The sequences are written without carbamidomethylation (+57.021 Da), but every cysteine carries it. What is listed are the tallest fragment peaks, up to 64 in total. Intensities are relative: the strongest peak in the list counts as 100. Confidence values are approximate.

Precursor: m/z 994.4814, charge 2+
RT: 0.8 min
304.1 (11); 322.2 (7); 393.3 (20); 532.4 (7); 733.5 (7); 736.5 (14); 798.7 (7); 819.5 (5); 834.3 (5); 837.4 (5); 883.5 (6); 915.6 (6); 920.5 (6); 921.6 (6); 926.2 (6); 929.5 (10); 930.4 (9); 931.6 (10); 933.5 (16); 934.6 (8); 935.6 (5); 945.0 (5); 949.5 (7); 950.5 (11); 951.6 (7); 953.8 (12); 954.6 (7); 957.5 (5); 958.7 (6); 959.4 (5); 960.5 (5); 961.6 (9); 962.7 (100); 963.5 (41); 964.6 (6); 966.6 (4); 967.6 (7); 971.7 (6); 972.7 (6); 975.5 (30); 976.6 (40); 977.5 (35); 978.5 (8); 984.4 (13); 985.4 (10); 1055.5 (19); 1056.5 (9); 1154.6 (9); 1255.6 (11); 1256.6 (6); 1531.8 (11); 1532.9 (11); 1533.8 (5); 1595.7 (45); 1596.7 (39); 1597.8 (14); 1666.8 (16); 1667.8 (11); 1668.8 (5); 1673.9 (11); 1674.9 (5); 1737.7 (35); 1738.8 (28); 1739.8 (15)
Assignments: y5 = 532.4 | y7 = 736.5 | y8 = 883.5 | y9 = 984.4 | y10 = 1055.5 | y11 = 1154.6 | y12 = 1255.6 | y15 = 1595.7 | y16 = 1666.8 | y17 = 1737.7 | y18++ = 926.2 | b3 = 322.2 | b4 = 393.3 | b7 = 733.5 | b9 = 933.5 | b3-H2O = 304.1 | b9-H2O = 915.6 | a10 = 976.6 | b9 M+1 = 934.6 | y9 M+1 = 985.4 | y10 M+1 = 1056.5 | y12 M+1 = 1256.6 | y15 M+1 = 1596.7 | y16 M+1 = 1667.8 | y17 M+1 = 1738.8
Candidate peptides:
1. HIAAPNETVATM[+15.9949]GFTAANR (firm)
Modifications: oxidation on M12; Calculated monoisotopic mass: 1986.9582 Da; Matched intensity: 46%; Bond coverage: 11 of 18; Observed mass: 1986.948 Da; Order not fixed by the main ion series: P5-E7, G13-F14, T15-R19

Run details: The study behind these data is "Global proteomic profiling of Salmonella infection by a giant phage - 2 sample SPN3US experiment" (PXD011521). Proteins were cut into peptides with trypsin. These spectra were measured on LTQ Orbitrap Velos. Fragment tolerance: 0.5 m/z.